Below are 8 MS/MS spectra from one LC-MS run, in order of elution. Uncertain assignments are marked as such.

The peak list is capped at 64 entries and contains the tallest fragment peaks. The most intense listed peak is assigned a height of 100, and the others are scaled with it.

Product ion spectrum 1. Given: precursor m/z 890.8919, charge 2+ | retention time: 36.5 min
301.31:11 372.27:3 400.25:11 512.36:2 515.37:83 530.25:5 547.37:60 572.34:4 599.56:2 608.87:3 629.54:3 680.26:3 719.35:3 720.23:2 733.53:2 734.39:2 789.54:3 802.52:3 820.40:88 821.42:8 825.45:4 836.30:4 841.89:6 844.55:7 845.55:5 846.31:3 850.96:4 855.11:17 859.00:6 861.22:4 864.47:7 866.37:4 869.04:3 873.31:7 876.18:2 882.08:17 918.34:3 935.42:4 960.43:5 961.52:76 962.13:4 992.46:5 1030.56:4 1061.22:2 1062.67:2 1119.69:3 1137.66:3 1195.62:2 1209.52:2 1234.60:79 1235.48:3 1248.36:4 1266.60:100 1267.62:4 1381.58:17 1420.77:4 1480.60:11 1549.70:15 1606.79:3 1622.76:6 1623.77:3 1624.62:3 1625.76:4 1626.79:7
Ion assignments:
1266.60  y(12)
820.40  y(7)
515.37  b(3)
1234.60  b(11)
961.52  b(8)
547.37  y(4)
882.08  prec-H2O++
1381.58  y(13)
1549.70  b(13)
301.31  b(1)
400.25  b(2)
1480.60  y(14)
821.42  y(7) M+1
530.25  y(4)-NH3
992.46  y(9)
1267.62  y(12) M+1
935.42  y(8)
572.34  b(4)
1420.77  b(12)
789.54  b(6)
629.54  b(5)
1235.48  b(11) M+1
719.35  y(6)
918.34  y(8)-NH3
372.27  a(2)
1119.69  b(10)
1606.79  b(14)
1062.67  b(9)
1209.52  y(11)
Peptide matches:
  [+229.1629]-AVDGGC[+57.0215]GDTGDWEGR (0.99)
Mods: a TMT 6/10/11-plex tag on the N-terminus and carbamidomethylation on C6
Species: Homo sapiens
Peptide ends: one end was not made by the enzyme
Order not fixed by the main ion series: none

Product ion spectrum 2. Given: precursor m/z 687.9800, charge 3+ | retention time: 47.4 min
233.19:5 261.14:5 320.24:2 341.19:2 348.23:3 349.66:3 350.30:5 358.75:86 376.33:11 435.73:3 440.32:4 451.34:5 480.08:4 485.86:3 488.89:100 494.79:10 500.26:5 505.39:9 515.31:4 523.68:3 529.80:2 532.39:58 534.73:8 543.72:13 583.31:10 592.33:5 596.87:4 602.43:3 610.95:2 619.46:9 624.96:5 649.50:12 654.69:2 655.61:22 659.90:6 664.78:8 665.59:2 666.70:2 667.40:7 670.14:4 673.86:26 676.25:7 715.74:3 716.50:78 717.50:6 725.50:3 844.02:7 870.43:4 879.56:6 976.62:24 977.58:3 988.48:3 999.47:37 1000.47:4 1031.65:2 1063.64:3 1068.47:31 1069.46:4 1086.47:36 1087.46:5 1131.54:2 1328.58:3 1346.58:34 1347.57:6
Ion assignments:
488.89  y(6)++
358.75  y(4)++
716.50  y(4)
532.39  y(7)++
999.47  b(6)
1086.47  b(7)
1346.58  b(9)
1068.47  b(7)-H2O
976.62  y(6)
655.61  prec-H3PO4+++
543.72  b(7)++ or b(8)-H3PO4++
376.33  y(1)
494.79  b(7)-H3PO4++
583.31  b(8)-H2O++
619.46  y(3)
505.39  y(2)
664.78  b(9)-H2O++
534.73  b(7)-H2O++
844.02  b(12)++
717.50  y(4) M+1
879.56  y(5)
1347.57  b(9) M+1
624.96  b(9)-H3PO4++
451.34  b(6)-H3PO4++
592.33  b(8)++
500.26  b(6)++
1087.46  b(7) M+1
870.43  b(5)
596.87  y(8)++
440.32  y(5)++
1069.46  b(7)-H2O M+1
515.31  b(3)-H3PO4
1000.47  b(6) M+1
1328.58  b(9)-H2O
725.50  y(10)++
1063.64  y(7)
988.48  b(7)-H3PO4
602.43  y(3)-NH3
977.58  y(6) M+1
Peptide matches:
  [+229.1629]-SES[+79.9663]PC[+57.0215]ESPYPNEK[+229.1629] (0.80)
  [+229.1629]-S[+79.9663]ESPC[+57.0215]ESPYPNEK[+229.1629] (0.15)
These differ only in where the modification sits.
Species: Homo sapiens

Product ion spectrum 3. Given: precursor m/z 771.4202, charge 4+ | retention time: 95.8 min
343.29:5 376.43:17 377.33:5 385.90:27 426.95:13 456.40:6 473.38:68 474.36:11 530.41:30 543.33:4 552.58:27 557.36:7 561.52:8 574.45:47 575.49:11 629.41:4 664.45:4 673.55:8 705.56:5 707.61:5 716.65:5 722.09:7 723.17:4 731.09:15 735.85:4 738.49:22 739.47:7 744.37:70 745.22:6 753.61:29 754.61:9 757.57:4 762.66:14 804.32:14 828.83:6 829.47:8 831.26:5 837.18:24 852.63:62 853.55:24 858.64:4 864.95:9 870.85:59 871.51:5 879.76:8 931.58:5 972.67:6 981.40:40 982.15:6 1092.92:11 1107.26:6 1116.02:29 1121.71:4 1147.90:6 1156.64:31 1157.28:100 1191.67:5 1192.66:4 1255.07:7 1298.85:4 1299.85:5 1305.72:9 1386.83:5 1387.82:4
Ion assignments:
744.37  y(19)+++
473.38  y(2)
852.63  b(6)
574.45  y(3)
981.40  y(16)++
1156.64  b(20)++
753.61  b(5) or y(5)-NH3
1116.02  y(19)++
385.90  y(5)++
853.55  b(6) M+1
738.49  y(19)-H2O+++ or y(19)-NH3+++
376.43  y(1)
426.95  b(6)++
575.49  y(3) M+1
474.36  y(2) M+1
1092.92  b(19)++
561.52  b(9)++
673.55  y(4)
456.40  y(2)-NH3
377.33  y(1) M+1
1386.83  y(11)-NH3
1387.82  y(11)-NH3 M+1
1121.71  b(9)
Peptide matches:
  [+229.1629]-TPEPVVPTAPEPHPTTSTDQPVTPK[+229.1629] with an M+1 precursor (0.90)
Mods: a TMT 6/10/11-plex tag on the N-terminus and a TMT 6/10/11-plex tag on K25
Species: Homo sapiens
Order not fixed by the main ion series: T1-V6, P7-A9, P10-D19

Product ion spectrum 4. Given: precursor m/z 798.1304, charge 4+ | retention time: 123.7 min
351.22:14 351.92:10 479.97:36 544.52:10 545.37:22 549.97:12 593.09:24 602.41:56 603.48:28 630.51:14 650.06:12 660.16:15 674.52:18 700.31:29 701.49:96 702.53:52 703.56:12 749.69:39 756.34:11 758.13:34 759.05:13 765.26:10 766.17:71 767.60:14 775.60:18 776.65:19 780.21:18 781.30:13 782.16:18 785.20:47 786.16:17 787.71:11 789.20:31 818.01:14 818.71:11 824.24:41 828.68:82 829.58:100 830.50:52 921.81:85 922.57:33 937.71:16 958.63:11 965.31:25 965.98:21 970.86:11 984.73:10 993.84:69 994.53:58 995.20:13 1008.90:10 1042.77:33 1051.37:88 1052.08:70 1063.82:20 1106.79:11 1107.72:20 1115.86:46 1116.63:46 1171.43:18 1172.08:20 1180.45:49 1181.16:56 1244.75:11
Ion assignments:
829.58  b(6)
701.49  b(5)
1051.37  y(19)++
921.81  y(16)++
828.68  y(15)++
993.84  y(18)++ or b(17)-H2O++
602.41  b(4)
830.50  b(6) M+1
702.53  b(5) M+1
1180.45  y(21)++
785.20  y(14)++
1115.86  y(20)++
749.69  y(13)++
603.48  b(4) M+1
545.37  b(3)
650.06  y(11)++
549.97  y(9)++
787.71  y(21)+++
958.63  b(7)
1244.75  y(22)++
Peptide matches:
  [+229.1629]-AMLGVQEEDGSWSAVTLSN[+0.9840]DHNAQNER with an M+1 precursor (0.30)
  [+229.1629]-AMLGVQEEDGSWSAVTLSNDHNAQN[+0.9840]ER with an M+1 precursor (0.25)
  [+229.1629]-AMLGVQEEDGSWSAVTLSNDHN[+0.9840]AQNER with an M+1 precursor (0.20)
  [+229.1629]-AMLGVQEEDGSWSAVTLSNDHNAQ[+0.9840]NER with an M+1 precursor (0.10)
  other (0.15)
Species: Homo sapiens

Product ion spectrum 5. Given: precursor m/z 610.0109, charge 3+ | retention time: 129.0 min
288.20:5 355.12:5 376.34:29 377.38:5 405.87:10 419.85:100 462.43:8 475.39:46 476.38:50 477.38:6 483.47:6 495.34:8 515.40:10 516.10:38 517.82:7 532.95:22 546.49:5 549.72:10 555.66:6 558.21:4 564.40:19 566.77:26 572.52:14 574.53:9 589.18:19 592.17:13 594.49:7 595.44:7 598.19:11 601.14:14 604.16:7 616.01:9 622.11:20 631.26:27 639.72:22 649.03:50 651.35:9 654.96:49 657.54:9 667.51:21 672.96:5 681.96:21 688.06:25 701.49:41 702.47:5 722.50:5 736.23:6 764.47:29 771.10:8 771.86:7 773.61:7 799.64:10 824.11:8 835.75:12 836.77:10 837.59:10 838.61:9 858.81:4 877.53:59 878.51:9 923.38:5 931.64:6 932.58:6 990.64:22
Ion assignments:
419.85  b(5)++ or y(10)+++
877.53  y(7)
476.38  b(6)++
701.49  b(4)
516.10  b(11)+++
764.47  y(6)
990.64  y(8)
532.95  b(7)++
667.51  b(9)++
564.40  y(9)++
572.52  b(3)
878.51  y(7) M+1
651.35  y(5)
495.34  y(4)
824.11  b(12)++
773.61  b(11)++
702.47  b(4) M+1
Peptide matches:
  [+229.1629]-TQLEHILLRPDTY (0.99)
Mods: a TMT 6/10/11-plex tag on the N-terminus
Peptide ends: one end was not made by the enzyme
Order not fixed by the main ion series: T1-L3, P10-D11

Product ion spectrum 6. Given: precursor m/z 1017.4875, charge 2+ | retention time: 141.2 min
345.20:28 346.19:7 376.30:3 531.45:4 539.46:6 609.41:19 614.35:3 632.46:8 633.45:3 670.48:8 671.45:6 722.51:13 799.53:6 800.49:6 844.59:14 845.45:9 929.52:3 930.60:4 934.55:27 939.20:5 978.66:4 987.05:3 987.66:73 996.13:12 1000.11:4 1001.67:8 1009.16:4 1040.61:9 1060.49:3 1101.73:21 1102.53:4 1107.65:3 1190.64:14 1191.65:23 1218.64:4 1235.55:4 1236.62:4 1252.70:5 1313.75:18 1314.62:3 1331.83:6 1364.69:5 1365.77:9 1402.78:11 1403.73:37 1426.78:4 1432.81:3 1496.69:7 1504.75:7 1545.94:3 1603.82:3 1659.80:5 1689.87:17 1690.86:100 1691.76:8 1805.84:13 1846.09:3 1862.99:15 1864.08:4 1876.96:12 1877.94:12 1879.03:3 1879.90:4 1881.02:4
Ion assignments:
345.20  b(1)
1689.87  y(12)
844.59  b(6)
1190.64  y(7)
1402.78  y(9)
845.45  b(6) M+1
632.46  b(4)
670.48  y(3)
539.46  y(2)
799.53  y(4)
1364.69  b(10)
531.45  b(3)
1235.55  b(9)
1218.64  b(9)-NH3
376.30  y(1)
614.35  b(4)-H2O
633.45  b(4) M+1
Peptide matches:
  [+229.1629]-N[+0.9840]SVTPDMMEEMYK[+229.1629] (0.99)
Mods: a TMT 6/10/11-plex tag on the N-terminus, deamidation on N1 and a TMT 6/10/11-plex tag on K13
Species: Homo sapiens
Order not fixed by the main ion series: S2-V3, P5-D6, M7-E9

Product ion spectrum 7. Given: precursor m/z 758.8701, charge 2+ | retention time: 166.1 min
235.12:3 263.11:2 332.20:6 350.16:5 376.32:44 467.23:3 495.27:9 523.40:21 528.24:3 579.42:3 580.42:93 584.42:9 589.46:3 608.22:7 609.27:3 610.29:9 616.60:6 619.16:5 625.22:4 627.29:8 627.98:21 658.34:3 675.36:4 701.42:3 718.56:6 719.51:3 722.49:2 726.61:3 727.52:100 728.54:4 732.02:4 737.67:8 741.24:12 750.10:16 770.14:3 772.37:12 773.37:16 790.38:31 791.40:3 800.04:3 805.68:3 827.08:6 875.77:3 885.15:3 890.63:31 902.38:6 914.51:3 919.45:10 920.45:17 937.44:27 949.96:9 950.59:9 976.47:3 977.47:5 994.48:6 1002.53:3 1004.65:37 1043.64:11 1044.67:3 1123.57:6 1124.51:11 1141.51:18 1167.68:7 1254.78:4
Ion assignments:
727.52  y(4)
580.42  y(3)
376.32  y(1)
1004.65  y(6)
790.38  b(6)
890.63  y(5)
937.44  b(7)
627.98  y(8)++
523.40  y(2)
1141.51  b(9)
920.45  b(7)-NH3
750.10  prec-H2O++
773.37  b(6)-NH3
772.37  b(6)-H2O
1124.51  b(9)-NH3
919.45  b(7)-H2O
495.27  b(4)-H2O
610.29  b(5)-NH3
584.42  y(7)++
627.29  b(5)
1167.68  y(7)
332.20  b(3)-H2O
994.48  b(8)
1123.57  b(9)-H2O
350.16  b(3)
977.47  b(8)-NH3
1254.78  y(8)
728.54  y(4) M+1
235.12  a(2)
791.40  b(6) M+1
701.42  y(9)++
976.47  b(8)-H2O
263.11  b(2)
Peptide matches:
  DFSYNYFGFK[+229.1629] (0.99)
Mods: a TMT 6/10/11-plex tag on K10
Species: Homo sapiens
Order not fixed by the main ion series: none

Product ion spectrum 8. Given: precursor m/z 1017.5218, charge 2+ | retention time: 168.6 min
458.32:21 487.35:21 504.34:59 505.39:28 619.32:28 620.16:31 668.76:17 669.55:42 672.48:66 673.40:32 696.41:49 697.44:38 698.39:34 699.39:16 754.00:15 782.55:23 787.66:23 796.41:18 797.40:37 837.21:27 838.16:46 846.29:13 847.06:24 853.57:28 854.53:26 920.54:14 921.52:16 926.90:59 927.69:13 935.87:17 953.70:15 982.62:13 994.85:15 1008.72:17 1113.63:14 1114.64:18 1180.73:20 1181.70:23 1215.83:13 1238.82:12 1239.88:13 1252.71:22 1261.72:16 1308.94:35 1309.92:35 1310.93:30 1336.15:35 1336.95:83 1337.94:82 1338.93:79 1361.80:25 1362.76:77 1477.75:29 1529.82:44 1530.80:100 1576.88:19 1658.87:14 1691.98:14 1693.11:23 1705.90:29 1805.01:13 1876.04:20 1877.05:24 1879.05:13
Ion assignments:
672.48  b(4)
504.34  y(2)
1529.82  b(11)
673.40  b(4) M+1
619.32  y(3)
853.57  y(5)
1361.80  y(9)
782.55  y(4)
487.35  y(2)-NH3
458.32  b(2)
1180.73  b(8)
1113.63  y(7)
920.54  b(6)
982.62  y(6)
Peptide matches:
  [+229.1629]-VEVDTFMEAYDQK[+229.1629] with an M+1 precursor (0.99)
Mods: a TMT 6/10/11-plex tag on the N-terminus and a TMT 6/10/11-plex tag on K13
Species: Homo sapiens
Order not fixed by the main ion series: V1-E2, V3-D4, T5-F6, Q12-K13

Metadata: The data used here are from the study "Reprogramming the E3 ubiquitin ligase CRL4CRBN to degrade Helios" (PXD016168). The specimen is from Homo sapiens. Sample conditions: run type: fraction series; strain: Jurkat; material: cells; health: T-cell acute lymphoblastic leukemia cell line; time: 4 hours; tmt channels: vehicle (DMSO) x3, ALV1 1 µM, ALV2 1 µM; fraction: 19. Digestion: trypsin. MS/MS on Orbitrap Fusion Lumos, fragmentation by CID. MS2 resolution: low (0.5 m/z tolerance).